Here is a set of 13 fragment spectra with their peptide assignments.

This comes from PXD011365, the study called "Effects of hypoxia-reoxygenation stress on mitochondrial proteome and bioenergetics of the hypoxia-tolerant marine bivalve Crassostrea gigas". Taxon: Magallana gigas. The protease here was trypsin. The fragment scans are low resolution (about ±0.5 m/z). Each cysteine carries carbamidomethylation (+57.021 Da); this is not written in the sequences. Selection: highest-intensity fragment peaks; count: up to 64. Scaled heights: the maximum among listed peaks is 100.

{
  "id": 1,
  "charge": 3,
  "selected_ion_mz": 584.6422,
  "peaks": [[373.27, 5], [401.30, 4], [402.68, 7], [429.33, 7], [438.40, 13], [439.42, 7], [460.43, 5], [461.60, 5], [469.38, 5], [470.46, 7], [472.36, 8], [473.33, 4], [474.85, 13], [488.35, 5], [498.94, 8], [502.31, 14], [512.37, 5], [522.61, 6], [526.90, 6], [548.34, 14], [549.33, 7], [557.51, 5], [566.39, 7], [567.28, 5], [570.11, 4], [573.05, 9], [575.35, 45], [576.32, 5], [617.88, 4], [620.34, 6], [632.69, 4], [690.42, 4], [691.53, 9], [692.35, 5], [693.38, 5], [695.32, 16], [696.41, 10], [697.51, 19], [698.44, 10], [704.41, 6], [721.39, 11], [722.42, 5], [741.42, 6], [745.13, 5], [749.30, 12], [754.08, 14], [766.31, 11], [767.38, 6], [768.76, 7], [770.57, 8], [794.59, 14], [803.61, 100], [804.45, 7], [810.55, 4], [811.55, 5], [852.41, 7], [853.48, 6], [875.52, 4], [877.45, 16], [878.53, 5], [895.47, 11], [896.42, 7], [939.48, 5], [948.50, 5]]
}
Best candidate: GHPIGATGLAQCTELVK - 0.99
Modified residues: only the fixed ones
Elemental formula: C75H126N22O24S
Intensity explained: 42%
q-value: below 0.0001
Peak annotations: 488.35 = y4, 749.30 = y6, 877.45 = y7, 948.50 = y8, 474.85 = y8++, 691.53 = b8, 875.52 = b10, 438.40 = b10++, 502.31 = b11++, 697.51 = b14++, 754.08 = b15++, 803.61 = b16++, 770.57 = y15-H2O++, 794.59 = b16-H2O++, 692.35 = b8 M+1, 878.53 = y7 M+1

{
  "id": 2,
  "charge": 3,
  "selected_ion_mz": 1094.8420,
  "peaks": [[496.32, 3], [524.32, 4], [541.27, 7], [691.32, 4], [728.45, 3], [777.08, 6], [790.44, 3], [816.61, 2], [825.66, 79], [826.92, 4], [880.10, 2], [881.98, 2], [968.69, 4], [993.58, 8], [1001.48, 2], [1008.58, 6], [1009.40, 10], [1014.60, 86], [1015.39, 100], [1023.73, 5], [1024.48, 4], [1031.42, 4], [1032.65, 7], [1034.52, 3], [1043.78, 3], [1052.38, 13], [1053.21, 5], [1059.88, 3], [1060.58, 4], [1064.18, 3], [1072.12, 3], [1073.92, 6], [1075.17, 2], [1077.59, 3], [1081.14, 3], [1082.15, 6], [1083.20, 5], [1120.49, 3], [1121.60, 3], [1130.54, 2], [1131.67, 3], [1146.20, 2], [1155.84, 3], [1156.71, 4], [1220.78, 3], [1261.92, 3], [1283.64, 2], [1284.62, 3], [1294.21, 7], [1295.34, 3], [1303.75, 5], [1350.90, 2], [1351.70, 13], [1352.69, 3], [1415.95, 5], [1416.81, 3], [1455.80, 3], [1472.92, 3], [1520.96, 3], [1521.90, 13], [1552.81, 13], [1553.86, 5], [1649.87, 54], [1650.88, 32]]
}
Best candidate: AGLPNEDM(ox)EFVQFHPTGIYGAGCLITEGSR - 0.90
Modified residues: oxidation on M8
Elemental formula: C143H216N38O47S2
Intensity explained: 20%
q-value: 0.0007
Peak annotations: 1283.64 = y12, 968.69 = y18++, 1032.65 = y19++, 1155.84 = y21++, 1472.92 = y26++, 1014.60 = y27+++, 1052.38 = y28+++, 1146.20 = b21++

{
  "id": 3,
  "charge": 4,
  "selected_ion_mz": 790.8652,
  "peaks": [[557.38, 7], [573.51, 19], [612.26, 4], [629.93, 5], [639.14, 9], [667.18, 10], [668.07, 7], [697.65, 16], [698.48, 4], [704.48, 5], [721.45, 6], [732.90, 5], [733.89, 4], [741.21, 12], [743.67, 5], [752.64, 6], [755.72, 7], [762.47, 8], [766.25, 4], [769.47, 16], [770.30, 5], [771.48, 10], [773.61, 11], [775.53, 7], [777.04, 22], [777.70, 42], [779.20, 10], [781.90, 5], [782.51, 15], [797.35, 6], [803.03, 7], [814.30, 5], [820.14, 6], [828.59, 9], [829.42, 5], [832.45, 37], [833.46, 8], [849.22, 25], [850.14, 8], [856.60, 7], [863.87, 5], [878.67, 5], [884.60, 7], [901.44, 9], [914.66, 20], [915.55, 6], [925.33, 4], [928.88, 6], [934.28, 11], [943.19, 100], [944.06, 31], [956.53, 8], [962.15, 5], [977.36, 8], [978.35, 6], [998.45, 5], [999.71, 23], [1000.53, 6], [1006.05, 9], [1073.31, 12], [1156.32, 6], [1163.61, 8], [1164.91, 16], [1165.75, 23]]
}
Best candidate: CPEAVFQPSFLGMESSGIHETTYNSIMK - 0.99
Modified residues: only the fixed ones
Elemental formula: C138H210N34O45S3
Intensity explained: 36%
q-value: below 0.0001
Peak annotations: 849.22 = y15++, 914.66 = y16++, 943.19 = y17++, 999.71 = y18++, 1073.31 = y19++, 1164.91 = y21++, 557.38 = b5, 832.45 = b7, 1163.61 = b10, 998.45 = b9-H2O, 901.44 = a8, 833.46 = b7 M+1

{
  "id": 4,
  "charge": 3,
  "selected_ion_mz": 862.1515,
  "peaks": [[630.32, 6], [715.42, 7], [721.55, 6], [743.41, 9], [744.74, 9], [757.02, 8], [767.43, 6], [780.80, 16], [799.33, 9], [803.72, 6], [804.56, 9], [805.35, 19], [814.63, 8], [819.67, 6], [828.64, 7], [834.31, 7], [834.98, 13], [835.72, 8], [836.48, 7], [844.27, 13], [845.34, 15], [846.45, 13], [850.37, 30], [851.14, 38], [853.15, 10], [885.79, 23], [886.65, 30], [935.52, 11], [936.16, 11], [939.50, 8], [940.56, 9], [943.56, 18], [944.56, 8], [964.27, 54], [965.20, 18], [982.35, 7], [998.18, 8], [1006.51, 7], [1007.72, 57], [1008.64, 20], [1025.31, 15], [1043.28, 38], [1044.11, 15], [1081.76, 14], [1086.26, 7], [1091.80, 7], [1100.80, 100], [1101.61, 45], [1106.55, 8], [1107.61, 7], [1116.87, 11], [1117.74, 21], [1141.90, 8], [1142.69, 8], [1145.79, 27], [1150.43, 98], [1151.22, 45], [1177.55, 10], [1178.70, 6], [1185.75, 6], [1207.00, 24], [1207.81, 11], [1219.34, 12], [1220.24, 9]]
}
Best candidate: TAIVDASGVASLLSTAEAVITEIPKK - 0.90
Modified residues: none
Elemental formula: C114H198N28O39
Intensity explained: 37%
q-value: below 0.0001
Peak annotations: 850.37 = y16++, 964.27 = y19++, 1007.72 = y20++, 1043.28 = y21++, 1100.80 = y22++, 1150.43 = y23++, 1207.00 = y24++, 935.52 = y18++ or b20++

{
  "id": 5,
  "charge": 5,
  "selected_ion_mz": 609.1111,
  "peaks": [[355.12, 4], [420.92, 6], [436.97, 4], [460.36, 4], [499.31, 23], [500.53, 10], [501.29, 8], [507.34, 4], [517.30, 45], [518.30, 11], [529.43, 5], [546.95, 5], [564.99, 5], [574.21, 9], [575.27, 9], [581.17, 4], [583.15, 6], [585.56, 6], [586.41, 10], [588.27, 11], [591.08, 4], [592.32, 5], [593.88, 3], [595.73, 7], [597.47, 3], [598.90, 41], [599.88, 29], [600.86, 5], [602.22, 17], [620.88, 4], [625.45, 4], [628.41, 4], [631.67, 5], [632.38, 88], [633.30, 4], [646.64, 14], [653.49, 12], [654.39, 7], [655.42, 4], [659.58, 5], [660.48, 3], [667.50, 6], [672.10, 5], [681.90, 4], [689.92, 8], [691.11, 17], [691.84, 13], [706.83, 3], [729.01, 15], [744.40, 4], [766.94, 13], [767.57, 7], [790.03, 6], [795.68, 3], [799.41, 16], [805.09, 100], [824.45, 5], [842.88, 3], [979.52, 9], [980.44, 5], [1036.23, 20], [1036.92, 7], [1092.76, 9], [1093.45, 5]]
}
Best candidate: DNHVLHVTDTGIGMTHNDLINNLGTIAR - 0.90
Modified residues: none
Elemental formula: C128H209N41O43S
Intensity explained: 38%
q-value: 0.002
Peak annotations: 460.36 = y4, 517.30 = y5, 744.40 = y7, 979.52 = b18++, 653.49 = b18+++, 1036.23 = b19++, 691.11 = b19+++, 1092.76 = b20++, 729.01 = b20+++, 766.94 = b21+++, 805.09 = b22+++, 499.31 = y5-H2O, 518.30 = y5 M+1

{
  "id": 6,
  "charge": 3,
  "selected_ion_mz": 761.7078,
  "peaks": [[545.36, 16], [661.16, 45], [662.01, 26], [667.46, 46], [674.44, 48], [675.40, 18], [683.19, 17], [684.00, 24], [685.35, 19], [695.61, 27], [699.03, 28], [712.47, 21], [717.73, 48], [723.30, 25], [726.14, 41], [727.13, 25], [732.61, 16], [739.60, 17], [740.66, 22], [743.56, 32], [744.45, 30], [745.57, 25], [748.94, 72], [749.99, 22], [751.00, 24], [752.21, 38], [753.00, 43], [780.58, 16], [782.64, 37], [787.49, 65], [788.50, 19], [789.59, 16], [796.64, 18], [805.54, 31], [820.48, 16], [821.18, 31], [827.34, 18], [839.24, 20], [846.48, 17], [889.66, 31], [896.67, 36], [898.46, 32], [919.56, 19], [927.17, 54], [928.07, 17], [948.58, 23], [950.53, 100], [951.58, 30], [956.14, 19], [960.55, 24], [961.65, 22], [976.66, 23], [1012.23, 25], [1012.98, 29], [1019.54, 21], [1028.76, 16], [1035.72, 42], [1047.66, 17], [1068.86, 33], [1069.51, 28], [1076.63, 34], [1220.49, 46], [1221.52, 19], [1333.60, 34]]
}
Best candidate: IVNDDQSFDADIYIEDGIIK - 0.90
Modified residues: none
Elemental formula: C101H155N23O37
Intensity explained: 34%
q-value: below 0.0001
Peak annotations: 545.36 = y5, 674.44 = y6, 787.49 = y7, 950.53 = y8, 683.19 = y12++, 685.35 = b6, 919.56 = b8, 1220.49 = b11, 1333.60 = b12, 667.46 = b12++, 748.94 = b13++, 805.54 = b14++, 956.14 = b17++, 1068.86 = b19++, 675.40 = y6 M+1, 788.50 = y7 M+1, 951.58 = y8 M+1, 1221.52 = b11 M+1

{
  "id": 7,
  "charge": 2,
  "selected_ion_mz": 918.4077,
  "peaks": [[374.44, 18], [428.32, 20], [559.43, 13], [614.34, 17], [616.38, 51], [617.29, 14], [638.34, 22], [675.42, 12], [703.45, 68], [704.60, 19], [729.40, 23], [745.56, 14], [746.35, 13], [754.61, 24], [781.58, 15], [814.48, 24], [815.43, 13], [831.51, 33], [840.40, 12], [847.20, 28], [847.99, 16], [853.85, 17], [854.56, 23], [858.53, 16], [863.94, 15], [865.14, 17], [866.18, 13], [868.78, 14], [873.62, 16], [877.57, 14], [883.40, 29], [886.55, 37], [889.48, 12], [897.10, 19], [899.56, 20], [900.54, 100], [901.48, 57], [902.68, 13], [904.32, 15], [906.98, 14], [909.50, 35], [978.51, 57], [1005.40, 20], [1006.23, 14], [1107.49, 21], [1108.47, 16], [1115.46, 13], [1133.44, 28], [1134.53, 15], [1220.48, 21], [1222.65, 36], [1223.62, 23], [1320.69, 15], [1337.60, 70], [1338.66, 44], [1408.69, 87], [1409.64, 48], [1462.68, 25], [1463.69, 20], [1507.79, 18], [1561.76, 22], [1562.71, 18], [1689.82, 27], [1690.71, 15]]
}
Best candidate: AAGEVADDEM(ox)QSGGQVQK - 0.99
Modified residues: oxidation on M10
Elemental formula: C72H118N22O32S
Intensity explained: 66%
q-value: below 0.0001
Peak annotations: 374.44 = y3, 559.43 = y5, 616.38 = y6, 703.45 = y7, 831.51 = y8, 978.51 = y9, 1107.49 = y10, 1222.65 = y11, 1337.60 = y12, 1408.69 = y13, 1507.79 = y14, 754.61 = y14++, 428.32 = b5, 614.34 = b7, 729.40 = b8, 858.53 = b9, 1005.40 = b10, 1133.44 = b11, 1220.48 = b12, 1462.68 = b15, 1561.76 = b16, 1689.82 = b17, 814.48 = y8-NH3, 745.56 = y14-H2O++, 840.40 = b9-H2O, 1115.46 = b11-H2O, 909.50 = prec-H2O++, 617.29 = y6 M+1, 704.60 = y7 M+1, 815.43 = y8-NH3 M+1, 1006.23 = b10 M+1, 1108.47 = y10 M+1, 1134.53 = b11 M+1, 1223.62 = y11 M+1, 1338.66 = y12 M+1, 1409.64 = y13 M+1, 1463.69 = b15 M+1, 1562.71 = b16 M+1, 1690.71 = b17 M+1

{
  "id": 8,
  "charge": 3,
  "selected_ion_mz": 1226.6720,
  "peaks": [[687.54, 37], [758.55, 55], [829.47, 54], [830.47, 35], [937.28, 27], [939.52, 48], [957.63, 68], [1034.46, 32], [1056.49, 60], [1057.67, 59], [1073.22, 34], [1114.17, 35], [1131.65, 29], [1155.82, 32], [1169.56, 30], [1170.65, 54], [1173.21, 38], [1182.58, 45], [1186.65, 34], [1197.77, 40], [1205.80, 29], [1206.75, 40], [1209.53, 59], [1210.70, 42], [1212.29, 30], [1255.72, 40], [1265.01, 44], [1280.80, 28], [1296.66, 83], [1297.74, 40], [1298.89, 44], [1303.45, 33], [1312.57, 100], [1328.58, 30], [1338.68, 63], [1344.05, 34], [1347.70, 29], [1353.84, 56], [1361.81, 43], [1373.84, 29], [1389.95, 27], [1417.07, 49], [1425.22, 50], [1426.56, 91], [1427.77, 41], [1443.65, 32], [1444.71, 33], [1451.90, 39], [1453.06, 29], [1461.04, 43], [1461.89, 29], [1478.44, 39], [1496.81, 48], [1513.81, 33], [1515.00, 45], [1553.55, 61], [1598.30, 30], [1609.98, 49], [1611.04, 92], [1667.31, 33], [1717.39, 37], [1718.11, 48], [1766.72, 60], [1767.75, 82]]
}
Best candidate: ALIKNPSILVLDEATSALDAESEQIVQAALDNVVK - 0.90
Modified residues: none
Elemental formula: C161H273N41O56
Intensity explained: 26%
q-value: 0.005
Peak annotations: 687.54 = y6, 758.55 = y7, 829.47 = y8, 957.63 = y9, 1056.49 = y10, 1169.56 = y11, 1426.56 = y13, 1513.81 = y14, 1425.22 = b27++, 1461.04 = b28++, 1667.31 = b32++, 1717.39 = b33++, 1766.72 = b34++, 1280.80 = y12-NH3, 1389.95 = b13-NH3, 830.47 = y8 M+1

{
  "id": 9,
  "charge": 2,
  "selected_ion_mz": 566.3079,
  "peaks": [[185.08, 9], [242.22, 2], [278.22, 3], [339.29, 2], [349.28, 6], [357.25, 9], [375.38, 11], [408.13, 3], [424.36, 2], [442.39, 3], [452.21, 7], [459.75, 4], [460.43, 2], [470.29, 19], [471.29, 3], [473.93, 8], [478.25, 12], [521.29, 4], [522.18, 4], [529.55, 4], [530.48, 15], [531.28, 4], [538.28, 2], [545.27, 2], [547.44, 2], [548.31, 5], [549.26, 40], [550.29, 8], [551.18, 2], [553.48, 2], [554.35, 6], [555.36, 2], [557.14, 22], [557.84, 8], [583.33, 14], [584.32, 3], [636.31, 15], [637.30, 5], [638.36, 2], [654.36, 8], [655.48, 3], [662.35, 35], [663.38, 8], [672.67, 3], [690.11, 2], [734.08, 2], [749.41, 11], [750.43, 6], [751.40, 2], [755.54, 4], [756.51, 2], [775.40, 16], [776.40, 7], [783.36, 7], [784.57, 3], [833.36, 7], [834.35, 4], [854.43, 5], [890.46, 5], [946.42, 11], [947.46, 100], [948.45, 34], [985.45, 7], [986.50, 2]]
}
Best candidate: AIGDLIAEAMK - 0.99
Modified residues: none
Elemental formula: C49H86N12O16S
Intensity explained: 73%
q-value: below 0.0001
Peak annotations: 278.22 = y2, 349.28 = y3, 478.25 = y4, 549.26 = y5, 662.35 = y6, 775.40 = y7, 890.46 = y8, 947.46 = y9, 185.08 = b2, 242.22 = b3, 357.25 = b4, 470.29 = b5, 583.33 = b6, 654.36 = b7, 783.36 = b8, 854.43 = b9, 985.45 = b10, 339.29 = b4-H2O, 452.21 = b5-H2O, 636.31 = b7-H2O, 557.14 = prec-H2O++, 471.29 = b5 M+1, 550.29 = y5 M+1, 584.32 = b6 M+1, 637.30 = b7-H2O M+1, 655.48 = b7 M+1, 663.38 = y6 M+1, 776.40 = y7 M+1, 948.45 = y9 M+1, 986.50 = b10 M+1

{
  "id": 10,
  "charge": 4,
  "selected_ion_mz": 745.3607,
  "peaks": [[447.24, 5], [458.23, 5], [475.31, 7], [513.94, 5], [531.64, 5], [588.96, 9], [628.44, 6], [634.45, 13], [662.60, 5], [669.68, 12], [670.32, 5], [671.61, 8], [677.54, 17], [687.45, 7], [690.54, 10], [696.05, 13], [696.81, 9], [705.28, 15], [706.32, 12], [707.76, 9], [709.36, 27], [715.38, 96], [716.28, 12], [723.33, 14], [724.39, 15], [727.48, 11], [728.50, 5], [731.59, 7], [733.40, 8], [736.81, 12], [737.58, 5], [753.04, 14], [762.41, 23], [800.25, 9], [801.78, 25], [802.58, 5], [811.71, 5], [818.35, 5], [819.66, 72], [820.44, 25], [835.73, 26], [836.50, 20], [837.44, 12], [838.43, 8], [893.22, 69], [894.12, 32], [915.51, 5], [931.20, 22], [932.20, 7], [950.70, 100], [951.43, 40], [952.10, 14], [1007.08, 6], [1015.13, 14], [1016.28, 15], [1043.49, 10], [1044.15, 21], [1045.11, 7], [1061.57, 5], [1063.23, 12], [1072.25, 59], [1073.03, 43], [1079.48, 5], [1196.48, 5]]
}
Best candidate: STNGDTFLGGEDFDNALVTFLANEFKR - 0.90
Modified residues: none
Elemental formula: C132H196N34O45
Intensity explained: 46%
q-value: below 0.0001
Peak annotations: 669.68 = y11++, 762.41 = y13++, 819.66 = y14++, 950.70 = y16++, 634.45 = y16+++, 1015.13 = y17++, 1043.49 = y18++, 1072.25 = y19++, 715.38 = y19+++, 835.73 = y22+++, 931.20 = y25+++, 475.31 = b5, 723.33 = b7, 1079.48 = b11, 458.23 = b5-NH3, 818.35 = b8-H2O, 1061.57 = b11-H2O, 705.28 = b7-H2O or y12++, 753.04 = y20+++ or y13-H2O++

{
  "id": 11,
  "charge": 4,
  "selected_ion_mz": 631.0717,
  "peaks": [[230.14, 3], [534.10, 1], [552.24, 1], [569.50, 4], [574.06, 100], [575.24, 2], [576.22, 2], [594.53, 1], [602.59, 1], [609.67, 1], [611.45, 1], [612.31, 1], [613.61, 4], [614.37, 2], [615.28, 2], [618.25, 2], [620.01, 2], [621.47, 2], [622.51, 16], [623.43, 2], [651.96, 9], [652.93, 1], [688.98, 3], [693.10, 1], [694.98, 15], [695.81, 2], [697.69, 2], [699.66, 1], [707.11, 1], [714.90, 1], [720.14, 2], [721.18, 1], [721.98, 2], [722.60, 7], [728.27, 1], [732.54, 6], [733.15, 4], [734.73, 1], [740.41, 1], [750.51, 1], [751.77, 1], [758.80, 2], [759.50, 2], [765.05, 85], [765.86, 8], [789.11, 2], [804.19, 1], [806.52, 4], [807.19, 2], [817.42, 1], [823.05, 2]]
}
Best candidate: DNPLENLNTAFDVAEKHLDIPR - 0.90
Modified residues: none
Elemental formula: C110H173N31O37
Intensity explained: 41%
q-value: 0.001
Peak annotations: 613.61 = y5, 806.52 = y14++, 651.96 = y17+++, 694.98 = y18+++, 765.05 = y20+++, 230.14 = b2, 569.50 = b5, 722.60 = b13++

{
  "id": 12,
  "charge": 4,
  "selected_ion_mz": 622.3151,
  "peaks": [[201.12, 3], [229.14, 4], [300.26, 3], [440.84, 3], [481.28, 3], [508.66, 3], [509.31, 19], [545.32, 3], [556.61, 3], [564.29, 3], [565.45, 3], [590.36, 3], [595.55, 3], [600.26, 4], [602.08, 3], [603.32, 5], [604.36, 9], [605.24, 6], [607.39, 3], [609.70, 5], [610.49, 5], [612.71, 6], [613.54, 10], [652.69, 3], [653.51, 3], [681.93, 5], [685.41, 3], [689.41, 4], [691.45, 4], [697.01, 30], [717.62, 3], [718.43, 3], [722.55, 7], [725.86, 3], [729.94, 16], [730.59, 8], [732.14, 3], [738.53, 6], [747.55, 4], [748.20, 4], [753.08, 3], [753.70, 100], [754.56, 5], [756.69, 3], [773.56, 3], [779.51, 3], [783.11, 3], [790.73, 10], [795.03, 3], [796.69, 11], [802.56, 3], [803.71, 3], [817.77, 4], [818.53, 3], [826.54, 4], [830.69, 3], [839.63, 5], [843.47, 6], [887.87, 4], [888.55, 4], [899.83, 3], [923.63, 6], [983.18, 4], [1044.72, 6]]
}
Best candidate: VEAVNQADAIIHDTESKLEEFK - 0.99
Modified residues: none
Elemental formula: C108H172N28O39
Intensity explained: 49%
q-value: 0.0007
Peak annotations: 613.54 = y10++, 681.93 = y11++, 738.53 = y12++, 923.63 = y16++, 697.01 = y18+++, 753.70 = y20+++, 796.69 = y21+++, 229.14 = b2, 300.26 = b3, 604.36 = y10-H2O++, 730.59 = b14-H2O++, 201.12 = a2, 790.73 = y21-H2O+++ or y21-NH3+++

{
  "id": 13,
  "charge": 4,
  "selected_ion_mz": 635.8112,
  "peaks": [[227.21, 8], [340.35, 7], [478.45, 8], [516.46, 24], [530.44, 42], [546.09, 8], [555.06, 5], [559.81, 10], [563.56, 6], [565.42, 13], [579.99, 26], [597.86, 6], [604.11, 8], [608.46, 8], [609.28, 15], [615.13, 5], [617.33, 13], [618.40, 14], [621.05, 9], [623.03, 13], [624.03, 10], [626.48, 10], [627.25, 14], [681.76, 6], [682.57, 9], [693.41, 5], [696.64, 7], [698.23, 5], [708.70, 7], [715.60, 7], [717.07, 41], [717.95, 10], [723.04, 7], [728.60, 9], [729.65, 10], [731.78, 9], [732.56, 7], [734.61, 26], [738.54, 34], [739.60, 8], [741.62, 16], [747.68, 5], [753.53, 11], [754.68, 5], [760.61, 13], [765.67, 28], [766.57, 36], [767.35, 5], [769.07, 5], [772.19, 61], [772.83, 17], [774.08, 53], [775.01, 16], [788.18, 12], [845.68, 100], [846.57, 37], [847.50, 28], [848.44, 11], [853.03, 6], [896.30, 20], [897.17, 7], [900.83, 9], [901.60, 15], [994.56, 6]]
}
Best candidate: LLLGGYDDFNCNVWDVLKQDR - 0.99
Modified residues: only the fixed ones
Elemental formula: C113H170N30O35S
Intensity explained: 35%
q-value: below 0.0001
Peak annotations: 530.44 = y8++, 579.99 = y9++, 717.07 = y11++, 478.45 = y11+++, 774.08 = y12++, 516.46 = y12+++, 565.42 = y13+++, 734.61 = y18+++, 772.19 = y19+++, 227.21 = b2, 340.35 = b3, 617.33 = b6, 994.56 = b9, 555.06 = b10++, 741.62 = b13++